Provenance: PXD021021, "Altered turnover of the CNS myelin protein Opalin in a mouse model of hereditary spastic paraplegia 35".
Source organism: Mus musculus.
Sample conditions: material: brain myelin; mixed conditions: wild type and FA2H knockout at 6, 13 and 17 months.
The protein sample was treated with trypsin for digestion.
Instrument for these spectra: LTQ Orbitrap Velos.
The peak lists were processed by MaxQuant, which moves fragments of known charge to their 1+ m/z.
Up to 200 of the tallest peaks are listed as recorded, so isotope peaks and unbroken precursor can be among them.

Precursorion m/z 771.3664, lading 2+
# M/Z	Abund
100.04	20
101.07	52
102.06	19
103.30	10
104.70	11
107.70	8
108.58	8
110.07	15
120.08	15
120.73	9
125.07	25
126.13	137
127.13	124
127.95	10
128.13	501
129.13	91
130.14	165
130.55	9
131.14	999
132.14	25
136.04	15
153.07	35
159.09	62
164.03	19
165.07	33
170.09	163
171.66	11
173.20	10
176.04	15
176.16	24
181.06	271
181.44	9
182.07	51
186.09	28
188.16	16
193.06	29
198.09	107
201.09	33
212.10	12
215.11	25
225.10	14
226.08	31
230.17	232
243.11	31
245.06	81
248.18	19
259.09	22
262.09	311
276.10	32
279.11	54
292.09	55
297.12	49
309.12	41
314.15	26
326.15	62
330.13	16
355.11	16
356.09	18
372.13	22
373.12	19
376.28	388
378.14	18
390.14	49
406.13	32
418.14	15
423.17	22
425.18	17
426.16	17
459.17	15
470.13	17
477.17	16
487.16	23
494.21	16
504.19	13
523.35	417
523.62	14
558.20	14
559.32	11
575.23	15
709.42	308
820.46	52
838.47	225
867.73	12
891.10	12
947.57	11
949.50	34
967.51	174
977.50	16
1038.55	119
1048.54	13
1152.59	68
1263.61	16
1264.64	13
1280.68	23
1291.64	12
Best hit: NM[+15.9949]QNAEEWFK[+229.1629] (99%)
Monoisotopic mass: 1540.7183 Da
Precursor error: -0.0 ppm
Source protein: Neurofilament light polypeptide (Nefl, P08551)
Organism: Mus musculus
Measured neutral mass: 1540.718 Da
Stretches of unproven order: N1-M2
Annotated peaks:
101.07,imm. Q
102.06,imm. E
120.08,imm. F
126.13,reporter ion
127.13,reporter ion
128.13,reporter ion
129.13,reporter ion
130.14,reporter ion
131.14,reporter ion
132.14,reporter ion isotope
159.09,imm. W
186.09,int. NA
198.09,b2-CH4SO+
201.09,int. AE
215.11,int. QN-CO
230.17,whole tag
243.11,int. QN
245.06,b2-NH3+
259.09,int. EE
262.09,b2+
276.10,int. M[+15.9949]Q
314.15,int. QNA
326.15,b3-CH4SO+
330.13,int. AEE
372.13,b3-H2O+
373.12,b3-NH3+
376.28,y1+
390.14,b3+
487.16,b4-NH3+
504.19,b4+
523.35,y2+
558.20,b5-NH3+
575.23,b5+
709.42,y3+
820.46,y4-H2O+
838.47,y4+
949.50,y5-H2O+
967.51,y5+
1038.55,y6+
1152.59,y7+